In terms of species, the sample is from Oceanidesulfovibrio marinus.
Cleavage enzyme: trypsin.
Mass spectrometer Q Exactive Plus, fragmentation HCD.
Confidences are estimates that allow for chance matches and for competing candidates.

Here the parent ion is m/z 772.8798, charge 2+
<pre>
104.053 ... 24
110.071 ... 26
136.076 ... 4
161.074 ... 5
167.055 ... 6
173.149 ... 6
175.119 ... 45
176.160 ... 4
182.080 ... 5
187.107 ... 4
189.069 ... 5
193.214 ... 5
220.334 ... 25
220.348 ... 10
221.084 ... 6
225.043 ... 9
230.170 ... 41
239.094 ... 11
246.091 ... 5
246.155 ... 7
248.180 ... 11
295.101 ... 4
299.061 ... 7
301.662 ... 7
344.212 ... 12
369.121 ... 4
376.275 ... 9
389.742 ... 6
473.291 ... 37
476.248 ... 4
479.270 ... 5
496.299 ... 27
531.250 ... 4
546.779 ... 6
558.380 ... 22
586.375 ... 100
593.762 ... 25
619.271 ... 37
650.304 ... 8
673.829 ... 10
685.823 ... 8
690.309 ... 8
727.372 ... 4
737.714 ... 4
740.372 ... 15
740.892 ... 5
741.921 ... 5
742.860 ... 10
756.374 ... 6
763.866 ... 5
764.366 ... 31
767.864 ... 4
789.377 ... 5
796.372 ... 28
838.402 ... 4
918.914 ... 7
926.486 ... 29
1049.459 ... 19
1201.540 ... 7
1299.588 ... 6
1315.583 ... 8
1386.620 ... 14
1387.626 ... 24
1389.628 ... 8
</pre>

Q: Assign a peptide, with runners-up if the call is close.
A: {"[TMT6plex]-NC[Carbamidomethyl]DAVMEHLAR": "almost certain"}

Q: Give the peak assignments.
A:
m/z 175.119: y1
m/z 246.155: y2
m/z 496.299: y4
m/z 756.374: y6
m/z 926.486: y8
m/z 1201.540: y10
m/z 344.212: b1
m/z 619.271: b3
m/z 690.309: b4
m/z 789.377: b5
m/z 1049.459: b7
m/z 593.762: b8^2+
m/z 650.304: b9^2+
m/z 685.823: b10^2+
m/z 479.270: y4-NH3
m/z 476.248: a2
m/z 763.866: p-H2O^2+
m/z 764.366: p-NH3^2+
m/z 104.053: immonium M
m/z 110.071: immonium H
m/z 230.170: tag ion